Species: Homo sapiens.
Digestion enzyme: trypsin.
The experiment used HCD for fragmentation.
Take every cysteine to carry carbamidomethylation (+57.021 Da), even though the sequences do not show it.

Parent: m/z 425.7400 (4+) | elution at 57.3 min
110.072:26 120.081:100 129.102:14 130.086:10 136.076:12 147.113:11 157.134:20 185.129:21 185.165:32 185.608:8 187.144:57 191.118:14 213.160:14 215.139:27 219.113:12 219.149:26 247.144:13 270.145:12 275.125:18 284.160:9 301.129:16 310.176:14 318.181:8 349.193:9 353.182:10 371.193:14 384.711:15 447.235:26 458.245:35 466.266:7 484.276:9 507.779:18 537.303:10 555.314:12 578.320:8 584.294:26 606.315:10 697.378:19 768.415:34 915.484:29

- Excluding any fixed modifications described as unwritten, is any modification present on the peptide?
  No modification to report.

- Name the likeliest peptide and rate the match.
  - TLSSLALVFALHHYK	90%

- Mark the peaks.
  [(110.072, "Imm-H"), (120.081, "Imm-F"), (129.102, "y1-H2O"), (130.086, "y1-NH3"), (136.076, "Imm-Y"), (147.113, "y1"), (157.134, "LA-CO internal"), (185.129, "LA internal"), (185.165, "LV-CO internal"), (187.144, "a2"), (191.118, "FA-CO internal"), (213.160, "LV internal"), (215.139, "b2"), (219.113, "FA internal"), (219.149, "VF-CO internal"), (247.144, "VF internal"), (275.125, "HH internal"), (284.160, "b3-H2O"), (301.129, "HY internal"), (310.176, "y2"), (318.181, "VFA internal"), (349.193, "y5++"), (371.193, "b4-H2O"), (384.711, "y6++"), (447.235, "y3"), (458.245, "y7++"), (484.276, "b5-H2O"), (507.779, "y8++"), (555.314, "b6-H2O"), (584.294, "y4"), (697.378, "y5"), (768.415, "y6"), (915.484, "y7")]